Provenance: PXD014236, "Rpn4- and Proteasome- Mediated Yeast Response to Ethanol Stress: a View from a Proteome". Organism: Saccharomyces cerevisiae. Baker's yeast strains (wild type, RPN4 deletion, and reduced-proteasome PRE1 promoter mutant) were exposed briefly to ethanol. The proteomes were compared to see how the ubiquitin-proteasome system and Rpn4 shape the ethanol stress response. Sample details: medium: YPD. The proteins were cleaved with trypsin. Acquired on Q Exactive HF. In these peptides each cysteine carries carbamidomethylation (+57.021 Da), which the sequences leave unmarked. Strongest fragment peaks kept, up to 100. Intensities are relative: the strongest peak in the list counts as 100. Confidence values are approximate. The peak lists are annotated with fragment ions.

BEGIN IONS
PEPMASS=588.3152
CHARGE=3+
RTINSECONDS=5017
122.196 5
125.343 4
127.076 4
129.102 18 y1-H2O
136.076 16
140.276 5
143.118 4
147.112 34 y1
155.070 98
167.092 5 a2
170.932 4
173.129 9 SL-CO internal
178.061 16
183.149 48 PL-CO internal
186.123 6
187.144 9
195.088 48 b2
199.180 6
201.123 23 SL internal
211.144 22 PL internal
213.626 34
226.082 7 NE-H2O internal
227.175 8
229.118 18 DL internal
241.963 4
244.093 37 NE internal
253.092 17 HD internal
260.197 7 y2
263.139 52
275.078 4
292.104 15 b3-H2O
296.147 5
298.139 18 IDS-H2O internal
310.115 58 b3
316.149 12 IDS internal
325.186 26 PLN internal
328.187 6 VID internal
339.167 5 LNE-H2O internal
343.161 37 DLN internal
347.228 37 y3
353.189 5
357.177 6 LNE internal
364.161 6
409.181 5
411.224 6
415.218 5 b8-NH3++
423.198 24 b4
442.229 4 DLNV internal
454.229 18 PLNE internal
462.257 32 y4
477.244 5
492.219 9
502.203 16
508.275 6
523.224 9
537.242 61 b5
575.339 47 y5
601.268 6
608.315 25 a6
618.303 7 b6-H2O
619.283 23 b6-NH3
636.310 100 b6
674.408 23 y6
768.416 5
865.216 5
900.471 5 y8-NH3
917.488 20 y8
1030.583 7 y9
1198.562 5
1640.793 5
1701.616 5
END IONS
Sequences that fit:
  GHDLNVPLNEVIDSLK (secure)
Modifications: none; Elemental formula: C77H127N21O26; Precursor mass error: -1.3 ppm; Matched intensity: 70%; Bonds covered: 13 of 15